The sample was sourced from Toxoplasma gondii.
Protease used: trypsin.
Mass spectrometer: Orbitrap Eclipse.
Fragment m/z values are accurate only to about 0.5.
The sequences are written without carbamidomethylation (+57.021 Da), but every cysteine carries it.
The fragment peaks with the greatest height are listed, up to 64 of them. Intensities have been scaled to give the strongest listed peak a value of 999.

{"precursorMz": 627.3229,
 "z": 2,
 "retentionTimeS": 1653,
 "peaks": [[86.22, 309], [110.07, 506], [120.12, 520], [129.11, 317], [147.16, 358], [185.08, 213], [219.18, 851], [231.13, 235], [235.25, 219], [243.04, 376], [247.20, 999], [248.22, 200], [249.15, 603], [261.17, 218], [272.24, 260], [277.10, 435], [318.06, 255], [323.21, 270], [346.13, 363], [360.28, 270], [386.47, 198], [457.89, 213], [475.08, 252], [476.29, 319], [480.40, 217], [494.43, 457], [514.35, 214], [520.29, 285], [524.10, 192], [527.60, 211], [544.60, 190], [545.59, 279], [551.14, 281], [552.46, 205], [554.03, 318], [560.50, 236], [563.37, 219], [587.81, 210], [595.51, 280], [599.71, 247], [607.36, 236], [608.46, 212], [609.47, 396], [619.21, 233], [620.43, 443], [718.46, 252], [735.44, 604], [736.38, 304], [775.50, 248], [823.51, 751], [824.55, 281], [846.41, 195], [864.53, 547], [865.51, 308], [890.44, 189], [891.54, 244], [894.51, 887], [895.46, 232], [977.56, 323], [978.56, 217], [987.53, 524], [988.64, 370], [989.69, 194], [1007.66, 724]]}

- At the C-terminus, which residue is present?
  Residue: lysine (K).

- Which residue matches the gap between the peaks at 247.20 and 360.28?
  That is a gap of 113.08, so it matches leucine or isoleucine (L/I) (residue mass 113.08).

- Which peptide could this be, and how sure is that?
  1) VFLASESSAAGSK | 99%

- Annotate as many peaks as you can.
  147.16: y1 | 520.29: y6 | 607.36: y7 | 736.38: y8 | 823.51: y9 | 894.51: y10 | 1007.66: y11 | 247.20: b2 | 360.28: b3 | 129.11: y1-18 | 219.18: a2 | 86.22: immonium L/I | 120.12: immonium F | 824.55: y9 isotope | 895.46: y10 isotope

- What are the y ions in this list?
  y1, y6, y7, y8, y9, y10 and y11.

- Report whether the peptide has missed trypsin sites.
  None were missed.

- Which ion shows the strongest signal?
  m/z 247.20 is b2: the first 2 residues (VF), charge 1+.